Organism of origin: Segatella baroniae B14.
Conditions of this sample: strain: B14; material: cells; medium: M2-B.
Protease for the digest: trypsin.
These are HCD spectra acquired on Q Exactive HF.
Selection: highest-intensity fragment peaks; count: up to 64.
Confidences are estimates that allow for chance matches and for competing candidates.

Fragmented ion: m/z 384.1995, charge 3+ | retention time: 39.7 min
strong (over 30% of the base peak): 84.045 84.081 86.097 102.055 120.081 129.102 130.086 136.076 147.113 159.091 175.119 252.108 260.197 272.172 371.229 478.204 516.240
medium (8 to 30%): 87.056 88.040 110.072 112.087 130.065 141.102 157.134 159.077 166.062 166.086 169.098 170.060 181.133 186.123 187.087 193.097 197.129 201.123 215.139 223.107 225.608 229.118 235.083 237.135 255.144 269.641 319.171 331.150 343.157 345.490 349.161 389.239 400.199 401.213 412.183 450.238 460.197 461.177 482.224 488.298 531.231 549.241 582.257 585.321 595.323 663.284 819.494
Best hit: NHPEANVEIK
Posterior probability: 0.99
Monoisotopic mass: 1149.5778 Da
Cleavages seen: 8 of 9
Protein's organism: Segatella baroniae
Stretches of unproven order: N1-H2
Ions assigned: 84.045 (imm E-18), 84.081 (imm K-17), 86.097 (imm L/I), 87.056 (a1), 102.055 (imm E), 110.072 (imm H), 129.102 (y1-18), 130.086 (y1-17), 147.113 (y1), 235.083 (b2-17), 252.108 (b2), 260.197 (y2), 331.150 (b3-18), 349.161 (b3), 371.229 (y3-18), 389.239 (y3), 412.183 (int PEAN), 460.197 (b4-18), 461.177 (b4-17), 478.204 (b4), 531.231 (b5-18), 549.241 (b5), 585.321 (y5-17), 663.284 (b6)